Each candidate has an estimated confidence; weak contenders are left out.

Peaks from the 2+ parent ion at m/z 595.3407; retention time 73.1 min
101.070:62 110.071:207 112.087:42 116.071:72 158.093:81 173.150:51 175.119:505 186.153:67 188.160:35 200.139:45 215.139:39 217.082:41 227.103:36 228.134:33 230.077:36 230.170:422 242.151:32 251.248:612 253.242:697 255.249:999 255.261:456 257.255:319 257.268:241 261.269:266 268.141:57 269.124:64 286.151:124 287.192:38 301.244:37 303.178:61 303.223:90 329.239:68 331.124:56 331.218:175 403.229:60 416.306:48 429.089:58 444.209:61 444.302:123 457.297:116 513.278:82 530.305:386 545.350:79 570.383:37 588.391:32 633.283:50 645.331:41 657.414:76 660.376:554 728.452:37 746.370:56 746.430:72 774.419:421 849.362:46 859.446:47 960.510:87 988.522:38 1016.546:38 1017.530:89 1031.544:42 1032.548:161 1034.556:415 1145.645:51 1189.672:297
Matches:
- [TMT6plex]-TLTDNLQR [firm, 99%]
Molecular formula: C47[13C]4H89N14[15N]O17; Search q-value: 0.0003; Species: Cyprinodon variegatus; Observed mass: 1188.667 Da; Order not fixed by the main ion series: none
Peak labels: 175.119 (y1); 303.178 (y2); 530.305 (y4); 645.331 (y5); 331.218 (b1); 444.302 (b2); 545.350 (b3); 660.376 (b4); 774.419 (b5); 158.093 (y1-NH3); 286.151 (y2-NH3); 513.278 (y4-NH3); 303.223 (a1); 416.306 (a2); 1189.672 (p); 331.124 (internal TDN); 444.209 (internal LTDN); 101.070 (immonium Q); 112.087 (immonium R-NH3); 230.170 (whole tag)

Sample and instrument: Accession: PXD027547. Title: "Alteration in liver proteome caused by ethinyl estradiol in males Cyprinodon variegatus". Source species: Cyprinodon variegatus. Conditions of this sample: run type: fraction series; material: liver; sex: male; TMT mix: 5 ethinyl estradiol 100 ng/L pools and 5 solvent control (DMSO) pools; time: 7 days exposure. Digestion protease: trypsin. The instrument was LTQ Orbitrap Elite.